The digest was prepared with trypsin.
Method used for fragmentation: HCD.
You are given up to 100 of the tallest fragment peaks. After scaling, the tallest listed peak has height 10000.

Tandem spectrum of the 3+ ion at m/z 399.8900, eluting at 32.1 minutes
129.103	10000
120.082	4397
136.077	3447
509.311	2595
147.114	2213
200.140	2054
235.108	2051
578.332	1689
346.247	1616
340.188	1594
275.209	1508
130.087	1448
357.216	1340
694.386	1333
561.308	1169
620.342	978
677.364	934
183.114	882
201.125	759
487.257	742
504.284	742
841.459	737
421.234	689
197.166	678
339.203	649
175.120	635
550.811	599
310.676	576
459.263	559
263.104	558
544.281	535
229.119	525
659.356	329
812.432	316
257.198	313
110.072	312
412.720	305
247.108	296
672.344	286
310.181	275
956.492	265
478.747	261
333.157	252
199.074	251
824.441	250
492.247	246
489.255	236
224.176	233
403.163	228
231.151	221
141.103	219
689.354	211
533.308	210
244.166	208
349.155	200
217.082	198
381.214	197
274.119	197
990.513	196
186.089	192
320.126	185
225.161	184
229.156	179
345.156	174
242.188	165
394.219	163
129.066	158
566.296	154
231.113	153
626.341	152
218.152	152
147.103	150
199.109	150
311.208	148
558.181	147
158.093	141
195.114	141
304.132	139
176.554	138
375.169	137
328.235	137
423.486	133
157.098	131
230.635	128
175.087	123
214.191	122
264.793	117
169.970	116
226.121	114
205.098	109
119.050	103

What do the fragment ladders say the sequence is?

The 3+ precursor ion, m/z 399.8900, has neutral mass 1196.648 Da.

y ladder, starting at 19.018 for water plus a proton, read from the C-terminus:
y1 147.114: +128.096 = K
y2 275.209: +128.095 = K
y3 346.247: +71.038 = A
y4 509.311: +163.064 = Y
y6 694.386: +185.075 = a mass that would fit A + N, or G + Q
y7 841.459: +147.073 = F
y8 956.492: +115.033 = D
From: last y ion; to: whole peptide (MH+); difference: 241.16 = a mass that would fit K + L/I

b ions in order from the N-terminus, measured from a proton (1.007):
b2 242.188: +241.181 = a mass that would fit K + L/I
b3 357.216: +115.028 = D
b4 504.284: +147.068 = F
b5 561.308: +57.024 = G

Given the precursor mass, the b ion at 561.308 and the y ion at 509.311 break bonds that are 128.04 apart: Q

Sequence with mass gaps: (241.181 Da)DFGQYAKK.

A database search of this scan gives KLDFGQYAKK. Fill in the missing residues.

241.181: KL, 241.179 by calculation
Peptide mass: 1196.655 Da (calculated).

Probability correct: 90%
Ions assigned:
| m/z | ion |
|---|---|
| 120.082 | immonium F |
| 129.103 | y1-18 |
| 130.087 | y1-17 |
| 136.077 | immonium Y |
| 147.114 | y1 |
| 158.093 | internal GQ-28 |
| 186.089 | internal GQ |
| 200.140 | internal AK |
| 201.125 | internal LD-28 |
| 205.098 | internal FG |
| 214.191 | a2 |
| 224.176 | b2-18 |
| 225.161 | b2-17 |
| 229.119 | internal LD |
| 235.108 | internal YA |
| 242.188 | b2 |
| 257.198 | y2-18 |
| 263.104 | internal DF |
| 275.209 | y2 |
| 310.676 | y5-17^2 |
| 320.126 | internal DFG |
| 328.235 | y3-18 |
| 333.157 | internal FGQ |
| 339.203 | b3-18 |
| 340.188 | b3-17 |
| 346.247 | y3 |
| 349.155 | internal GQY |
| 357.216 | b3 |
| 394.219 | precursor-17^3 |
| 412.720 | y7-17^2 |
| 421.234 | y7^2 |
| 478.747 | y8^2 |
| 487.257 | b4-17 |
| 504.284 | b4 |
| 509.311 | y4 |
| 533.308 | a5 |
| 544.281 | b5-17 |
| 561.308 | b5 |
| 620.342 | y5-17 |
| 672.344 | b6-17 |
| 677.364 | y6-17 |
| 694.386 | y6 |
| 824.441 | y7-17 |
| 841.459 | y7 |
| 956.492 | y8 |